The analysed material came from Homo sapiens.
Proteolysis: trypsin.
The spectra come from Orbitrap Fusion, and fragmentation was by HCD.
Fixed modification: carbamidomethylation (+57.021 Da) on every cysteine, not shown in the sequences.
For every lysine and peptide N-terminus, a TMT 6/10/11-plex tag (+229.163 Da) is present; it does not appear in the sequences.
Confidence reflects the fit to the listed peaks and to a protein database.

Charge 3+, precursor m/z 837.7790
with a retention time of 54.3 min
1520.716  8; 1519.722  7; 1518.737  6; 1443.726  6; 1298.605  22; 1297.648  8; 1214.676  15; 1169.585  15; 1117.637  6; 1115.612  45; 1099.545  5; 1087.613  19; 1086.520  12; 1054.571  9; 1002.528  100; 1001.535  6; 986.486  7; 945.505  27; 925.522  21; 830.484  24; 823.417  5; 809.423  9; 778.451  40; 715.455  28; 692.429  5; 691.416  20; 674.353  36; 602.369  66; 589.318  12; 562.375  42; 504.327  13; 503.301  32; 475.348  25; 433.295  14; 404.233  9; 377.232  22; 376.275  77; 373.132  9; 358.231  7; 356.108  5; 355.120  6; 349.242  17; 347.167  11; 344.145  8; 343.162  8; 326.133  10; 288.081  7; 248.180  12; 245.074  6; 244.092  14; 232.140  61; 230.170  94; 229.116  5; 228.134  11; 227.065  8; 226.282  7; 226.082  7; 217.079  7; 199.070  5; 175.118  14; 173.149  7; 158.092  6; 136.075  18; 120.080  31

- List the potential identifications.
  SSVVLDDGLVQDEFSESVK (99%)

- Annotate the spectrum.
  {"y1": 376.275, "y2": 475.348, "y3": 562.375, "y4": 691.416, "y5": 778.451, "y6": 925.522, "y7": 1054.571, "y8": 1169.585, "y9": 1297.648, "b2": 404.233, "b3": 503.301, "b4": 602.369, "b5": 715.455, "b6": 830.484, "b7": 945.505, "b8": 1002.528, "b9": 1115.612, "b10": 1214.676, "a9": 1087.613, "int(VQ)": 228.134, "int(LD)": 229.116, "int(QD)": 244.092, "int(DDG)": 288.081, "int(VQD)": 343.162, "int(LDD)": 344.145, "int(QDE)": 373.132, "imm. F": 120.080, "whole tag": 230.170}

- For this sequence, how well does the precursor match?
  The theoretical m/z is 837.7792, which gives an error of -0.2 ppm.